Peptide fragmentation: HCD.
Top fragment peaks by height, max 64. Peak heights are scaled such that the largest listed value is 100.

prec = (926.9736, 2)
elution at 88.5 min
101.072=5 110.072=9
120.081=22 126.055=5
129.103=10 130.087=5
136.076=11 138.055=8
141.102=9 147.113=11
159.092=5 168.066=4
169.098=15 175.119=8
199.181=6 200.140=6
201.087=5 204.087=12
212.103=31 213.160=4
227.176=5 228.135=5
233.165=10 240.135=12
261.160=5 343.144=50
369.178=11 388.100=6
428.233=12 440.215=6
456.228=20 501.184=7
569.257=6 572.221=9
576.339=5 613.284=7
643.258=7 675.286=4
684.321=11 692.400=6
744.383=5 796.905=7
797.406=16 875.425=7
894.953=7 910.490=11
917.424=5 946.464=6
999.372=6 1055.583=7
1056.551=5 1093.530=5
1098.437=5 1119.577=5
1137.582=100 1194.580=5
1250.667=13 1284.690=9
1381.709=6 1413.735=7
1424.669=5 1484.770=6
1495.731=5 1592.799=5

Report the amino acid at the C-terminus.
Lysine, symbol K.

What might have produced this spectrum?
PAAEAEFNILLATDSYK
Posterior probability: 99%

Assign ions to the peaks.
mz,ion
120.081,immonium F
797.406,y7
169.098,b2
240.135,b3
910.490,y8
684.321,y6
147.113,y1
369.178,b4
136.076,immonium Y
129.103,y1-H2O
141.102,a2
1284.690,y11
1413.735,y12
613.284,y5
569.257,b6
440.215,b5
1484.770,y13
130.087,y1-NH3
Further peaks fit a co-eluting peptide: LFPNMLPSTFETQSLK (2+), giving b2 261.160, y5 576.339, y10 1137.582, y11 1250.667, y12 1381.709, y14 1592.799